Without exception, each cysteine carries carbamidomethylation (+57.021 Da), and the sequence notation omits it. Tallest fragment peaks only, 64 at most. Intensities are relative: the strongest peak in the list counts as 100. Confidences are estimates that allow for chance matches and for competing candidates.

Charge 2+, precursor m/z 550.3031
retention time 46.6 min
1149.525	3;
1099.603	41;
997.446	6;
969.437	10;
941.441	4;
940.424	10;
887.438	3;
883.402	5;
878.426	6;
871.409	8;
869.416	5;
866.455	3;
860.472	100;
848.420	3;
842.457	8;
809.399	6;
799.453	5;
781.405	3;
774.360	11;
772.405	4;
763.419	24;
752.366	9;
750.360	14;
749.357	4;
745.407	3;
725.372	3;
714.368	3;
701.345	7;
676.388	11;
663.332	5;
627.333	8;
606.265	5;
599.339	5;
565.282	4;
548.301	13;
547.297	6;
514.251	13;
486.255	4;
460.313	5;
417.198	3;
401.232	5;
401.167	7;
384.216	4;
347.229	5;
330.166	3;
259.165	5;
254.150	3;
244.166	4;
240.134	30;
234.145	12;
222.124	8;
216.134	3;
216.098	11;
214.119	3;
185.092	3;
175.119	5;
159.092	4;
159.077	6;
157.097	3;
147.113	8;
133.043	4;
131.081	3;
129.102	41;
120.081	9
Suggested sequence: [Gln->pyro-Glu]-QKPSSELLSK
Estimated confidence: confident, 99%
Alternatives: none
Mods: cyclisation to pyroglutamate on the N-terminus; Elemental formula: C48H82N12O17; Calculated mass: 1098.5921 Da; Intensity explained: 58%; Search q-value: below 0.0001; Observed mass: 1098.592 Da
Interpreted peaks: 147.113 y1, 234.145 y2, 347.229 y3, 460.313 y4, 676.388 y6, 763.419 y7, 860.472 y8, 240.134 b2, 866.455 b8, 129.102 y1-18, 216.134 y2-18, 745.407 y7-18, 842.457 y8-18, 222.124 b2-18, 1099.603 parent, 330.166 int SEL, 401.167 int PSSE, 417.198 int SSEL, 514.251 int PSSEL, 627.333 int PSSELL

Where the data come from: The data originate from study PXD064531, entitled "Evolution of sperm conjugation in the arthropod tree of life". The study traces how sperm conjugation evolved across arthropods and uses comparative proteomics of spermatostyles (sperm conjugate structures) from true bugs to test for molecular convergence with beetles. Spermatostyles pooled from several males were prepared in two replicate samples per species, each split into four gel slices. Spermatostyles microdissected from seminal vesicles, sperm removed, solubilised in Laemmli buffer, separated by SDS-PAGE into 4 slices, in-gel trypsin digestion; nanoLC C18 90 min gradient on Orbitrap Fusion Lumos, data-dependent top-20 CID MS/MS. Experimental condition: organism: Cuerna striata; material: spermatostyles (pooled from several males); extract: SDS-PAGE gel slice, in-gel tryptic digest; fraction: gel slice 3. Protein digestion was performed with trypsin. MS/MS acquired on Orbitrap Fusion Lumos.